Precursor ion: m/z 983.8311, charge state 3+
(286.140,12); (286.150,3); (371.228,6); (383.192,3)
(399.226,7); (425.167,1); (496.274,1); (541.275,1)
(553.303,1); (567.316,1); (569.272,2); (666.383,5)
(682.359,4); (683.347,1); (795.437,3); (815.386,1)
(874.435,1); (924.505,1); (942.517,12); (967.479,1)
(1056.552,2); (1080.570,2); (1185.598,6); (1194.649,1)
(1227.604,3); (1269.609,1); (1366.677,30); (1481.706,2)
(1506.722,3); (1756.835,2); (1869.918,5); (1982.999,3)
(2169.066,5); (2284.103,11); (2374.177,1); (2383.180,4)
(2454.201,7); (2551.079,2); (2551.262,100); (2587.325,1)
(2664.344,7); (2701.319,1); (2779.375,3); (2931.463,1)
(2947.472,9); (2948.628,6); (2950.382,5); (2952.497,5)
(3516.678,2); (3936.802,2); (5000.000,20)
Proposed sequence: GLDIPAVDWIIQFDPPDDPKEYIHR
Match confidence: 99%
Alternatives: n/a
Formula: C137H201N33O40
Mass error: +0.2 ppm
Explained intensity: 77%
Backbone bonds with an ion: 14 of 24
Observed mass: 2948.471 Da
Stretches of unproven order: G1-L2, Q12-F13, P16-D18, P19-R25
Fragment assignments: b3 at 286.140, y4-NH3 2+ at 286.150, a4 at 371.228, int(PAVD) at 383.192, b4 at 399.226, int(DPPD) at 425.167, b5 at 496.274, b6 at 567.316, int(PAVDW) at 569.272, b7 at 666.383, int(PAVDWI) at 682.359, y7-H2O at 924.505, y7 at 942.517, b9 at 967.479, b10 at 1080.570, y20 2+ at 1227.604, y10 at 1269.609, y11 at 1366.677, y12 at 1481.706, y14 at 1756.835, y15 at 1869.918, y16 at 1982.999, y17 at 2169.066, y18 at 2284.103, y19 at 2383.180, y20 at 2454.201, y21 at 2551.262, y22 at 2664.344, y23 at 2779.375

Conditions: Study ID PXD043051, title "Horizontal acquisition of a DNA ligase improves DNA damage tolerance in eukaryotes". In terms of species, the sample is from Adineta vaga. Sample details: material: whole animal soluble protein extract. Proteolysis was carried out with trypsin. What were the spectra measured on? timsTOF Pro.